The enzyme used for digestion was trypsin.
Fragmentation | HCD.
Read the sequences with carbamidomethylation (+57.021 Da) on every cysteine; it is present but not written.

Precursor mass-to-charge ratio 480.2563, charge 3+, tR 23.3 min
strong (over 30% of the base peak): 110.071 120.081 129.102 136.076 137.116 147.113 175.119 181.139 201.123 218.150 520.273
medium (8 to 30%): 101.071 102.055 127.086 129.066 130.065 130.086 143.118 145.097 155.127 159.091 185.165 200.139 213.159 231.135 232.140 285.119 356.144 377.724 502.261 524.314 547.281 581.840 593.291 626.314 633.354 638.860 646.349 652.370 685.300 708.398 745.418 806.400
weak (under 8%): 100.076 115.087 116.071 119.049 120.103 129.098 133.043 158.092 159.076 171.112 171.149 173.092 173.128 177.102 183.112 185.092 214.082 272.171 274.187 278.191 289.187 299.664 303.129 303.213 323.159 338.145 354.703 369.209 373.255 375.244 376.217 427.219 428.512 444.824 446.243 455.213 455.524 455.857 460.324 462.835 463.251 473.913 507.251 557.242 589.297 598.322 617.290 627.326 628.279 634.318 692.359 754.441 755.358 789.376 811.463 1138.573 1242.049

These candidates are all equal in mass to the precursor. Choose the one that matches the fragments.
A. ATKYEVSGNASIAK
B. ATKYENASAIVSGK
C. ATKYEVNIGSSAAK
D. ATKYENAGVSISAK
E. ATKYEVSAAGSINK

C. Looking at matched b and y ions, we get 6 for A, 4 for B, 13 for C, 5 for D and 5 for E.

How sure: 99%
Interpreted peaks: y6 520.27; y1-H2O 129.10; imm. Y 136.08; y2-NH3 201.12; y1 147.11; y2 218.15; imm. E 102.06; y7 633.35; b5 593.29; y1-NH3 130.09; y3++ 145.10; b7 806.40; y2-H2O 200.14; y6-H2O 502.26; y5 463.25; b6 692.36; b2 173.09; y3 289.19; GSSA internal 303.13; y4 376.22; y11 1138.57; b7-NH3 789.38; b4-H2O 446.24